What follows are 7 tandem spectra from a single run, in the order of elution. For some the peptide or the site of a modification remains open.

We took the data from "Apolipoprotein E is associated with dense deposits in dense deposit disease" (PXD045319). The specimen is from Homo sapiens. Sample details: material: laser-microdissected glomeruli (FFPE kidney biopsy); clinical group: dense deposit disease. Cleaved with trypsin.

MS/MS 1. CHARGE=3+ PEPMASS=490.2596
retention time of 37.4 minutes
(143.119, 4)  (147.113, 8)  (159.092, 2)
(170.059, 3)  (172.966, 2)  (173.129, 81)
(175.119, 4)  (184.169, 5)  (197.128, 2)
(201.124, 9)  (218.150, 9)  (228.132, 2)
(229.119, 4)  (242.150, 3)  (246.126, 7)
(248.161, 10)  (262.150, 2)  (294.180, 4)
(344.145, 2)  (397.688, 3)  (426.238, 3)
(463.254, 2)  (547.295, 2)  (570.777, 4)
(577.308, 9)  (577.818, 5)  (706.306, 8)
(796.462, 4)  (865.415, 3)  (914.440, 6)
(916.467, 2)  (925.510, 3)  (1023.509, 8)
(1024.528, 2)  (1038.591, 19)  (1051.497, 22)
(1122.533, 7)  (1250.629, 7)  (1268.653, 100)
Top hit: SIDDLEEK(+14.02)VAHAK
Certainty: fair, 70%
Alternatives: SIDDLEE(+14.02)KVAHAK (speculative, 15%)
Positional isomers that this scan does not fully resolve.
Matched peaks, taking the likeliest candidate:
y1	147.113
y2	218.150
y4	426.238
y7	796.462
y8	925.510
y8++	463.254
y9	1038.591
y10++	577.308
y11	1268.653
b2	201.124
y11-H2O	1250.629
a2	173.129
int(ID)	229.119
int(IDD)	344.145

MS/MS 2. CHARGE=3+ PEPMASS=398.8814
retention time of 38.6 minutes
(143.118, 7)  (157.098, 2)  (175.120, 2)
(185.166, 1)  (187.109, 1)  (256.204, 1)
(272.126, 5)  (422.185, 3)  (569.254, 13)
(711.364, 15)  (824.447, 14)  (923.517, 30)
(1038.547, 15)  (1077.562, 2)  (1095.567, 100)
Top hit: VGDVLK(+14.02)FSC(+57.02)R
Certainty: good, 90%
Alternatives: nothing close
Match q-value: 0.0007
Matched peaks:
y1	175.120
y3	422.185
y4	569.254
y5	711.364
y6	824.447
y7	923.517
y8	1038.547
y9	1095.567
b2	157.098
b3	272.126
y9-H2O	1077.562
int(LK(+14.02))	256.204

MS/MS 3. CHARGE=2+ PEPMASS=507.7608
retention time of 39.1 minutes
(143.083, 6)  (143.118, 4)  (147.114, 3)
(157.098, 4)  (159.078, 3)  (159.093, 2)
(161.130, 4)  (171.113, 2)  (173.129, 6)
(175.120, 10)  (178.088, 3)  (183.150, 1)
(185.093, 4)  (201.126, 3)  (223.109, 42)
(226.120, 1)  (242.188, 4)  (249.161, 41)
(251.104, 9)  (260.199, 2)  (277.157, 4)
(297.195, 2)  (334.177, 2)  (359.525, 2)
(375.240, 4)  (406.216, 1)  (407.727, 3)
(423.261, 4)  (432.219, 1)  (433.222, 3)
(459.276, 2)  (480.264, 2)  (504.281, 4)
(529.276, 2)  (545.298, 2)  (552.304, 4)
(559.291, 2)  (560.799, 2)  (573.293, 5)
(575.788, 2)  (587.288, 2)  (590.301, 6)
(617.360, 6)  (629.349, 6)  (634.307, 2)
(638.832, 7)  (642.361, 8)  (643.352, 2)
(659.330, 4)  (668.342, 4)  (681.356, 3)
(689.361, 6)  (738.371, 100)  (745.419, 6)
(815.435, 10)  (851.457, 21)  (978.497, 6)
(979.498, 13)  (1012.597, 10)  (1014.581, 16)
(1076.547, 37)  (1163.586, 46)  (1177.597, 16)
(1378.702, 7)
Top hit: no reliable match

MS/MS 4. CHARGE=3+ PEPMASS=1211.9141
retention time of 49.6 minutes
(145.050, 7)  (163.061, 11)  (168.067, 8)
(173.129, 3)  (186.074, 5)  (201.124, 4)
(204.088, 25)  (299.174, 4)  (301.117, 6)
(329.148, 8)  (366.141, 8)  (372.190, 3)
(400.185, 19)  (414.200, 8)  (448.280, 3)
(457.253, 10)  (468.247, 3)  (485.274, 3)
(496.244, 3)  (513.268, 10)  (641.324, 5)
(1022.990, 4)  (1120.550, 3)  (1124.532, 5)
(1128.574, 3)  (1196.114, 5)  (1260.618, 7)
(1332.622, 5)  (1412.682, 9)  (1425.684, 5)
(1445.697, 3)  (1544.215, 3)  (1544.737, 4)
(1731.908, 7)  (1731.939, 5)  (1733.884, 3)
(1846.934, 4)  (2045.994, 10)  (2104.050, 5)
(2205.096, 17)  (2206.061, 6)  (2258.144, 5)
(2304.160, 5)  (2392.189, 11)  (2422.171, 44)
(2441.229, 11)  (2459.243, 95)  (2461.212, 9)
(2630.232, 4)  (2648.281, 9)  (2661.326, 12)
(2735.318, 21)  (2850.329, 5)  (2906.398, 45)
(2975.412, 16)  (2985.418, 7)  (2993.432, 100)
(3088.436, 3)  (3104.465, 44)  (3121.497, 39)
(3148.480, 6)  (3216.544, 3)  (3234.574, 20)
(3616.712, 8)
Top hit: VDNALQSGNSQESVTEQDSK(+14.02)DSTYSLSSTLTLSK
Certainty: speculative, 30%
Alternatives: nothing close
Matched peaks:
y4	448.280
y16	1731.908
y17	1846.934
y19	2104.050
y20	2205.096
y21	2304.160
y22++	1196.114
y23++	1260.618
y24	2648.281
y25	2735.318
y27	2906.398
y28	2993.432
y29	3121.497
y30	3234.574
b3	329.148
b4	400.185
b5	513.268
b6	641.324
y28-H2O	2975.412
y29-NH3	3104.465
y30-H2O	3216.544
b5-NH3	496.244
a4	372.190
a5	485.274
int(VT-CO)	173.129
int(VT)	201.124
int(NAL)	299.174
int(DNA)	301.117
int(DNAL)	414.200

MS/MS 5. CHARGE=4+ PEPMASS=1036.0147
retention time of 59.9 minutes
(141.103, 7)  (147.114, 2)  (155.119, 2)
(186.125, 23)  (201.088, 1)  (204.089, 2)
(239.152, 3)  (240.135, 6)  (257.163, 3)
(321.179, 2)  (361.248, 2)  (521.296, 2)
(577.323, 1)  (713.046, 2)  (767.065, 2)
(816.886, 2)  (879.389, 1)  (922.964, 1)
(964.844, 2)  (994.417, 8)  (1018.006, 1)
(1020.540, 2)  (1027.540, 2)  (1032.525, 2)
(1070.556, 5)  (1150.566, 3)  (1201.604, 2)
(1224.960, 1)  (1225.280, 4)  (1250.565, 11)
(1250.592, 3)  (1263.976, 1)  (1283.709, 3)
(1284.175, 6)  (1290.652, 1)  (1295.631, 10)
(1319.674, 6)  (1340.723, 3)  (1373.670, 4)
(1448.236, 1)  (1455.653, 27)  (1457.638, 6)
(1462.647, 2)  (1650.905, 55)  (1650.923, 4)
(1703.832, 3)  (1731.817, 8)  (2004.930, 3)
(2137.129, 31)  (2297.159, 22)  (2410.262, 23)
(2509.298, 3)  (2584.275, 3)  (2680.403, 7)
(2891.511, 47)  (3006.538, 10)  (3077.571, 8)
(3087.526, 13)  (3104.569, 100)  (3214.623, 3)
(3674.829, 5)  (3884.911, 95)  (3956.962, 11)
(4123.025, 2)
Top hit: (+57.02)-KAPDAGGC(+57.02)LHADPDLGVLC(+57.02)PTGC(+57.02)QLQEALLQQERPIR
Certainty: tentative, 40%
Alternatives: nothing close
Matched peaks:
y17++	1020.540
y18	2137.129
y18+++	713.046
y19	2297.159
y20	2410.262
y21	2509.298
y25	2891.511
y26	3006.538
y27	3077.571
y28	3214.623
y33+++	1224.960
y35	3884.911
y35+++	1295.631
b1	186.125
b2	257.163
b12	1250.565
b14	1462.647
b16++	816.886
b17	1731.817
b18++	922.964
b19	2004.930
b2-H2O	239.152
b2-NH3	240.135
a17	1703.832
int(EA)	201.088

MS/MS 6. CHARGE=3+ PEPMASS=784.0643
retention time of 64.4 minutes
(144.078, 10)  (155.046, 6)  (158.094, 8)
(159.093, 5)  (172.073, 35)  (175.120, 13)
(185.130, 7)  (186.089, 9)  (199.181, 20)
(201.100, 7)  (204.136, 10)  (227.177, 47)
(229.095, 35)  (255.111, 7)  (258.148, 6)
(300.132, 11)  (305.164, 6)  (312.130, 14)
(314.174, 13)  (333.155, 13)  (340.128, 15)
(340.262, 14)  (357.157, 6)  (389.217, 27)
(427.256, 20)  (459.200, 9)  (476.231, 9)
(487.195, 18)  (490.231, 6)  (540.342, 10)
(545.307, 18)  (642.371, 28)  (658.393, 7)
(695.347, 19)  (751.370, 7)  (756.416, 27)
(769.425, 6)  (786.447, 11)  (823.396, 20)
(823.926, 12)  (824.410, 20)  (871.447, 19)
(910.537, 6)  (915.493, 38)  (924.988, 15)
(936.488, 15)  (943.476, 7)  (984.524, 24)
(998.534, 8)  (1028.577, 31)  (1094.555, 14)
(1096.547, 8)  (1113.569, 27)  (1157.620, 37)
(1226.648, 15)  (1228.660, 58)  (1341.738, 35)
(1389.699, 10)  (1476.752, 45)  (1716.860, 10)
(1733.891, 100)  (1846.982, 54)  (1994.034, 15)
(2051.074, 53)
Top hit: (+57.02)-GGGAGFISGLSYLELDNPAGNKR
Certainty: tentative, 45%
Alternatives: nothing close
Matched peaks:
y1	175.120
y5	545.307
y6	642.371
y7	756.416
y8	871.447
y9	984.524
y10	1113.569
y11	1226.648
y12	1389.699
y12++	695.347
y13	1476.752
y15++	823.926
y16	1733.891
y17	1846.982
y18	1994.034
y19	2051.074
b2	172.073
b3	229.095
b4	300.132
b5	357.157
y1-NH3	158.094
y10-NH3	1096.547
y16-NH3	1716.860
b11-H2O	943.476
a2	144.078
a3	201.100
int(GGA)	186.089
int(ISG)	258.148
int(GAGF)	333.155
int(AGFI)	389.217

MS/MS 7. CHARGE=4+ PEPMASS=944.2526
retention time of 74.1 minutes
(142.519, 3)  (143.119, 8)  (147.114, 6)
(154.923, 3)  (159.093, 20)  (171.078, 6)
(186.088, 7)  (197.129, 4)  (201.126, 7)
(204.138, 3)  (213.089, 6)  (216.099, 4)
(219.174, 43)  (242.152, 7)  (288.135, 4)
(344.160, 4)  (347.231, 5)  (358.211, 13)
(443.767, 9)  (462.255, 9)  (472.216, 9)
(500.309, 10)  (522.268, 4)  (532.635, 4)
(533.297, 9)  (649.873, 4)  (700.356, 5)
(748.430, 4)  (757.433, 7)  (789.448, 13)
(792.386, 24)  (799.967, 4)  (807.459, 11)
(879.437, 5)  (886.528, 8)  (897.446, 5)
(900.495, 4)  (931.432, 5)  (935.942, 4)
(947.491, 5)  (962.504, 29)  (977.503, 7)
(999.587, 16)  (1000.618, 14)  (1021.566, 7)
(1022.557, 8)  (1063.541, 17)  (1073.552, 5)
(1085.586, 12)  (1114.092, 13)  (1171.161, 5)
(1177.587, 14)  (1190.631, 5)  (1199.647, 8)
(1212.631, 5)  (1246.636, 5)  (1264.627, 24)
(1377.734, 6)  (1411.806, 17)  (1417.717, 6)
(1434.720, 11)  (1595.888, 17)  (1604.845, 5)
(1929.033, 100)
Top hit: unassigned